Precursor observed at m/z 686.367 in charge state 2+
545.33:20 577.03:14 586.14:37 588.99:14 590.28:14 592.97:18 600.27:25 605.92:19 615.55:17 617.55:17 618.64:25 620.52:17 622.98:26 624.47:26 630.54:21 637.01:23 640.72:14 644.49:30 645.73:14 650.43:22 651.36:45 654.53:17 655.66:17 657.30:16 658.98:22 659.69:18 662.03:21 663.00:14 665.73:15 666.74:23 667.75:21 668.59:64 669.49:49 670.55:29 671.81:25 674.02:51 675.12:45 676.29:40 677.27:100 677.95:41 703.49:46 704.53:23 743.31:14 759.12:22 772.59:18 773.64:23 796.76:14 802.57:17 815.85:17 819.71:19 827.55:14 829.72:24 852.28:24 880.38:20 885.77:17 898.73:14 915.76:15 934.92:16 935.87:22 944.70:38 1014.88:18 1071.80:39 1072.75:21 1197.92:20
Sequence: NSVGELQVADAIR [99%]
PTMs: none | Formula: C57H98N18O21 | Backbone bonds with an ion: 7 of 12 | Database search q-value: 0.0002 | Order not shown by the fragments: N1-S2, G4-E5, D10-R13
Assigned peaks: [(545.33, "y5"), (644.49, "y6"), (772.59, "y7"), (885.77, "y8"), (1071.80, "y10"), (586.14, "y11++"), (600.27, "b6"), (827.55, "b8"), (898.73, "b9"), (677.27, "prec-H2O++"), (1072.75, "y10 isotope")]

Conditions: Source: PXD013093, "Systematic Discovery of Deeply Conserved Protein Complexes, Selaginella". This one is from Selaginella moellendorffii. Recorded for this sample: run type: fraction series; material: green tissue; extract: native protein extract, size exclusion chromatography; fraction: SEC fraction 04. For digestion, trypsin was used. The measurements were made on Orbitrap Fusion Lumos. Fragment tolerance: 0.5 m/z.